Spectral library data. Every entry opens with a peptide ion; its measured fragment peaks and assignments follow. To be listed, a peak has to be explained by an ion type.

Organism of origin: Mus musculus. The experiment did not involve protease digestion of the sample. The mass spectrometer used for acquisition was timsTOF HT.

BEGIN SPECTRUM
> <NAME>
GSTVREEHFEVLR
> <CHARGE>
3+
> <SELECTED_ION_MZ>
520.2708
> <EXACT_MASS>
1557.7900
ProductMz      Rel. Int. %    annotation
============================================
387.271        30             y3
400.725        24             y6^2
448.716        37             b8^2
456.236        5              y7-H2O^2
465.247        6              y7^2
472.257        5              y11^3
501.265        6              y12^3
501.274        5              b5
501.598        8              y12^3 M+1
514.269        7              precursor-H2O^3
516.313        65             y4
522.251        12             b9^2
586.772        10             b10^2
587.275        10             b10^2 M+1
636.311        7              b11^2
657.353        18             y10^2
663.383        100            y5
707.876        13             y11^2
731.371        7              a7
759.363        49             b7
896.422        7              b8
END SPECTRUM
Confidence in the match: firm